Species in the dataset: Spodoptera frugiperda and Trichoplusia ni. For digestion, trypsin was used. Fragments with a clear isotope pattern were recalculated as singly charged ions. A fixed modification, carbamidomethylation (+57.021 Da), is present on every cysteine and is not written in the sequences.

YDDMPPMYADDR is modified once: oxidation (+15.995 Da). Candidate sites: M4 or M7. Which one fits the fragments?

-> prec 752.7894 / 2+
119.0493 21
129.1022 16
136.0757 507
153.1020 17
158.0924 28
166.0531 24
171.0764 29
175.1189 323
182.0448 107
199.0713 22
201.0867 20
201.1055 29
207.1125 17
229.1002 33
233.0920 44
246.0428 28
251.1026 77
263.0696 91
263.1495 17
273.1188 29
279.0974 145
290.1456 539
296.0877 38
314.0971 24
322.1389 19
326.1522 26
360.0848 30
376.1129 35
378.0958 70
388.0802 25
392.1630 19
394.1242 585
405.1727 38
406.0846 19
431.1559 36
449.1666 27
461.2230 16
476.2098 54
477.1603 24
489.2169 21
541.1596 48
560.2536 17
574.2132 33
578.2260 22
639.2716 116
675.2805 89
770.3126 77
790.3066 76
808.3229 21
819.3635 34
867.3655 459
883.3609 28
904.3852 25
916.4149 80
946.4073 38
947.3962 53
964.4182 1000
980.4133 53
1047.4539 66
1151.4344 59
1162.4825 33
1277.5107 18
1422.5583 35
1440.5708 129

The location is M4: YDDM[+15.9949]PPMYADDR. The evidence from y6 at 770.3126, y7 at 867.3655 and y8 at 964.4182 fits M4 and not M7.

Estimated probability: 99%
Assigned peaks: 175.1189 y1, 290.1456 y2, 405.1727 y3, 476.2098 y4, 639.2716 y5, 770.3126 y6, 867.3655 y7, 964.4182 y8, 279.0974 b2, 394.1242 b3, 541.1596 b4, 158.0924 y1-NH3, 273.1188 y2-NH3, 946.4073 y8-H2O, 947.3962 y8-NH3, 1047.4539 y9-CH4SO, 1162.4825 y10-CH4SO, 1277.5107 y11-CH4SO, 376.1129 b3-H2O, 477.1603 b4-CH4SO, 574.2132 b5-CH4SO, 1151.4344 b10-CH4SO, 251.1026 a2, 201.1055 internal PM-CO, 229.1002 internal PM, 263.0696 internal DM[+15.9949], 326.1522 internal PPM, 378.0958 internal DDM[+15.9949], 392.1630 internal PMY, 489.2169 internal PPMY, 560.2536 internal PPMYA, 578.2260 internal PMYAD, 675.2805 internal PPMYAD, 136.0757 imm. Y